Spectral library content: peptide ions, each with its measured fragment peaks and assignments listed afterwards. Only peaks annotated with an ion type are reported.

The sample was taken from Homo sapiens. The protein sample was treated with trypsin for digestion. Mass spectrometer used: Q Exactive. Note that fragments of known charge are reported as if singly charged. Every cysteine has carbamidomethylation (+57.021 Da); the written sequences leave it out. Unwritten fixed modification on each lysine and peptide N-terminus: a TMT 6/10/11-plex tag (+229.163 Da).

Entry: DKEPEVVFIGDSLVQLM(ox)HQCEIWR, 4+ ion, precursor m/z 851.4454
110.07 10 Imm-H
120.08 6 Imm-F
159.09 2 Imm-W
175.12 6 y1
228.13 3 internal VQ
230.17 10 tag ion
260.09 3 internal GDS
344.17 2 y2-NH3
345.20 2 b1
416.25 4 b3++
763.36 4 y5
786.95 3 b10++
891.41 9 y6
1028.47 22 y7
1057.59 36 b5
1111.51 14 y8-CH4SO
1156.66 57 b6
1255.73 100 b7
1352.65 11 y10-CH4SO
1402.80 94 b8
1451.72 3 y11-CH4SO
1515.88 20 b9
1687.93 14 b11
1756.95 12 b12-H2O
1774.97 28 b12
P(correct): 0.99